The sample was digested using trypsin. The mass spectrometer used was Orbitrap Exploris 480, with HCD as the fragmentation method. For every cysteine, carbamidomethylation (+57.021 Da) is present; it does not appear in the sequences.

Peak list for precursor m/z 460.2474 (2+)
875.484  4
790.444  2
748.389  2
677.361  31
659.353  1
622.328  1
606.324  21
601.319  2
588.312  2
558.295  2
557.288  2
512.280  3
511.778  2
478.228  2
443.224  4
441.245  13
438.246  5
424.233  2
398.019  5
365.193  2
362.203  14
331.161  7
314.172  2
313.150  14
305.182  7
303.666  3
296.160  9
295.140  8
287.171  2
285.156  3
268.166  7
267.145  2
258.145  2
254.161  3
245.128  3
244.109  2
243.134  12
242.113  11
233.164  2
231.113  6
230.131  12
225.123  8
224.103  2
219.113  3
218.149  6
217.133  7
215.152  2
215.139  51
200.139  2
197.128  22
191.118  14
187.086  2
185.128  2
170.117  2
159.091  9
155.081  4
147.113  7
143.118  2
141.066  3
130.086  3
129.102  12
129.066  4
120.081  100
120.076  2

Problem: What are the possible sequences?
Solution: ELAFPGSAK
Probability: 99%

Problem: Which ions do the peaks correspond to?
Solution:
mz,ion
120.081,Imm-F
215.139,a2
677.361,y7
606.324,y6
191.118,AF-CO internal
313.150,PGSA internal
362.203,y4
441.245,y5-H2O
230.131,y5^2+
243.134,b2
129.102,y1-H2O
242.113,PGS internal
296.160,b3-H2O
225.123,b2-H2O
217.133,FP-CO internal
147.113,y1
305.182,y3
218.149,y2
443.224,b4-H2O
155.081,PG internal
130.086,y1-NH3
303.666,y6^2+
219.113,AF internal
245.128,FP internal
287.171,y3-H2O
558.295,b5
314.172,b3
224.103,PGS-H2O internal
790.444,y8
588.312,y6-H2O
185.128,LA internal
200.139,y2-H2O
659.353,y7-H2O

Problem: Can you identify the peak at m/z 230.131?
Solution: The peak at m/z 230.131 is y5^2+: the last 5 residues (PGSAK), charge 2+.

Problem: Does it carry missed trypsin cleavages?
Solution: No.